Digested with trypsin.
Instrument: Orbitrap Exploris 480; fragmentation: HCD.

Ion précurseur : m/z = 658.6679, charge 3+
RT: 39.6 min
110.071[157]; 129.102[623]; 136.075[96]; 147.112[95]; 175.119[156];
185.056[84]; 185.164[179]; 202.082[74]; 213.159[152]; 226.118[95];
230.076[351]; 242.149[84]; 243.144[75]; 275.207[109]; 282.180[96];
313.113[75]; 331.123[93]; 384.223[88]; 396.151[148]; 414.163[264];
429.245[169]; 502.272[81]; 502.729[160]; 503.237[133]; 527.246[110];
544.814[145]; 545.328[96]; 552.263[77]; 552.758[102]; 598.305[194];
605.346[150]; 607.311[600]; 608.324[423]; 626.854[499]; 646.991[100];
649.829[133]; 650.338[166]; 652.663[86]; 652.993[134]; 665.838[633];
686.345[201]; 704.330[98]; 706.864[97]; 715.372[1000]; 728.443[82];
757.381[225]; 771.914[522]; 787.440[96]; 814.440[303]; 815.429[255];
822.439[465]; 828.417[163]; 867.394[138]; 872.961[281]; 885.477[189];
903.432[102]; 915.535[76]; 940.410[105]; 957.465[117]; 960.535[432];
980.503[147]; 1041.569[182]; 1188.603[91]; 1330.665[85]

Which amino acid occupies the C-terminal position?
Residue: arginine (R).

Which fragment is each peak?
- 175.119: y1 +R
- 787.440: y6
- 915.535: y7 +K
- 608.324: y11^2
- 1330.665: y12 +N[+0.9840]
- 665.838: y12^2
- 715.372: y13^2 +V
- 771.914: y14^2 +I
- 822.439: y15^2 +T
- 872.961: y16^2 +T
- 230.076: b2 +DN
- 331.123: b3 +T
- 706.864: y13-NH3^2
- 313.113: b3-H2O
- 414.163: b4-H2O
- 527.246: b5-H2O
- 202.082: a2
- 652.663: prec-H2O^3
- 652.993: prec-NH3^3

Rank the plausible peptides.
DNTTIVN[+0.9840]GAGDKQNIKER
Match confidence: almost certain, 99%

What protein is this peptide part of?
Chaperonin GroEL (groL, A0A139LU47, Bacteroides intestinalis), residues 328 to 345.

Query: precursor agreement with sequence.
Calculated m/z 658.6677 implies an error of +0.2 ppm.

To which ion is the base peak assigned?
Identity of m/z 715.372: y13^2 - the last 13 residues (VNGAGDKQNIKER), charge 2+.

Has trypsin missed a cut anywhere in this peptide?
2, after K12 and K16.